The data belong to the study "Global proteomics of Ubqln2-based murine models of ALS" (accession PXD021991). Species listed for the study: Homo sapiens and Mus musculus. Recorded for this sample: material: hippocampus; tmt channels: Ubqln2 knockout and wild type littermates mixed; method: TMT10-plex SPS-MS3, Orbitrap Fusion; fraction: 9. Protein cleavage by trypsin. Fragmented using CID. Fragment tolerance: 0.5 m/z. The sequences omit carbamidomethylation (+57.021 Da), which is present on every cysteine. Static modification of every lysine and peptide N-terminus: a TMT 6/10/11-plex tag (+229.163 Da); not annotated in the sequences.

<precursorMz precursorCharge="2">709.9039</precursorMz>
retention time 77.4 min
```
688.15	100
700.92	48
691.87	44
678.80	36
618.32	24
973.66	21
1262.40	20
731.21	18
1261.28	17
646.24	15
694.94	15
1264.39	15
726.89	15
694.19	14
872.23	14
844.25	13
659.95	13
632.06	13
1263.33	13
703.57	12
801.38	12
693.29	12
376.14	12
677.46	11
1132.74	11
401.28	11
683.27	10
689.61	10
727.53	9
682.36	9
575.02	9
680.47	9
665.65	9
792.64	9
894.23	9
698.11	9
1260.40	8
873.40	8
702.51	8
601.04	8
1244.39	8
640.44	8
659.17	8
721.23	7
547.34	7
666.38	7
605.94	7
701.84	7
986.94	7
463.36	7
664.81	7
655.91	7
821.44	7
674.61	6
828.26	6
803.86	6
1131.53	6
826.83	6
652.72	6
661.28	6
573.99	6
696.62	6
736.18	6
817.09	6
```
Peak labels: 575.02: b3+, 618.32: y6+, 688.15: b4+, 700.92: precursor-H2O++, 731.21: y7+, 801.38: b5+, 844.25: y8+, 872.23: b6+, 873.40: b6+ iso1, 1131.53: b9+, 1244.39: b10+
Proposed peptide: GCQLIATGTLR
Estimated confidence: 0.99
Formula: C57[13C]4H108N17[15N]O18S
Calculated mass: 1417.7914 Da
Precursor error: +1.3 ppm
Matched intensity: 31%
Bonds covered: 6 of 10
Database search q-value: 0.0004
Organism: Mus musculus
Order not fixed by the main ion series: G1-Q3, T7-T9